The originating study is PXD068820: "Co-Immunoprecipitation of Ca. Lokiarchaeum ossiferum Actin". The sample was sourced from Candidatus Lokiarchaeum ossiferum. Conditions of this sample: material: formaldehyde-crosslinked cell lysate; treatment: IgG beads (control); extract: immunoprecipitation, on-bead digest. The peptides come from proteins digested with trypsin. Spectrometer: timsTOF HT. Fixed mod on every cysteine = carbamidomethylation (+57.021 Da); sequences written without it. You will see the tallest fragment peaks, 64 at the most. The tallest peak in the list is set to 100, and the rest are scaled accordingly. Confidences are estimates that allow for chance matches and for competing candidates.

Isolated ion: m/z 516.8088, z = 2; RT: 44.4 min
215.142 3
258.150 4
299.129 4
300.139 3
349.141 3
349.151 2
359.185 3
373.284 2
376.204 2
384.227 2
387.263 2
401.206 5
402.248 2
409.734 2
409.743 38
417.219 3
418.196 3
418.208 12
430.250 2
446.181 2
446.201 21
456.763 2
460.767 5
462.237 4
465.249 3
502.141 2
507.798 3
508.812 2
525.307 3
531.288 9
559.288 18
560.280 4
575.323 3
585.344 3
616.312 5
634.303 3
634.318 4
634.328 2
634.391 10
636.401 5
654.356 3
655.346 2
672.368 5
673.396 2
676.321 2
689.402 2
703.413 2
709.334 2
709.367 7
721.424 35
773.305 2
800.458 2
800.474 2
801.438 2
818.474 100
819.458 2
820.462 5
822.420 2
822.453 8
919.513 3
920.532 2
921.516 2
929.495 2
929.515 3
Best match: LTPSNFILK
Match confidence: fairly confident, 95%
Close rivals: none found
Theoretical neutral mass: 1031.6015 Da
Error: +1.5 ppm
Intensity explained: 62%
Cleavages seen: 5 of 8
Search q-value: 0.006
Source protein: Formate dehydrogenase subunit beta (NEF87_000179, A0ABY6HMU2)
Measured neutral mass: 1031.603 Da
What each peak is: {"y3": 373.28, "y5": 634.39, "y6": 721.42, "y7": 818.47, "y7²⁺": 409.74, "y8": 919.51, "b2": 215.14, "y6-H2O": 703.41, "y7-H2O": 800.47, "y7-NH3": 801.44, "parent-H2O²⁺": 507.80, "SNF internal": 349.15, "PSNF internal": 446.20, "SNFI internal": 462.24, "PSNFI internal": 559.29, "PSNFIL internal": 672.37}